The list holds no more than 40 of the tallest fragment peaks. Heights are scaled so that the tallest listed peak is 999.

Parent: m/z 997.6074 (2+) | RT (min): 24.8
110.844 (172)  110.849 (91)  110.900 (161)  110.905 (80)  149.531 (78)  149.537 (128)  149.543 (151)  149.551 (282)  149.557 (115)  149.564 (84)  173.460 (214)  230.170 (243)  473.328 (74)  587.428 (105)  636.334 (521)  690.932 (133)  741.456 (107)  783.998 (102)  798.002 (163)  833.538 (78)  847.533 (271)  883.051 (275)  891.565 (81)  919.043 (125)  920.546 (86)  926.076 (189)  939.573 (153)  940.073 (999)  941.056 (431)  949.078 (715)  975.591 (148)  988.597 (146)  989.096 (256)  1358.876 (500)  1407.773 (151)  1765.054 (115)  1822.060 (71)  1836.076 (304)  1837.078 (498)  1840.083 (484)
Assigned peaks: 1407.773 -> y10, 587.428 -> b1 +(+229.16)-K(+229.16), 690.932 -> b5++, 741.456 -> b6++ +T, 798.002 -> b7++ +I, 847.533 -> b8++ +V, 883.051 -> b9++ +A, 940.073 -> b10++ +N, 988.597 -> parent-H2O++, 989.096 -> parent-NH3++, 230.170 -> whole tag
Leading candidate: (+229.16)-K(+229.16)WIK(+229.16)DTIVANP + a sodium ion in place of a proton (+21.982 Da) (site open) [90%]
From protein: Prostate-specific antigen (KLK3, P07288)
Residues: 251-261

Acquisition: Sampled organism(s): Homo sapiens. Recorded for this sample: material: sperm from semen; clinical group: normal. Peptides were produced with trypsin as the protease. For these measurements the instrument was Orbitrap Fusion and fragmentation was done by HCD.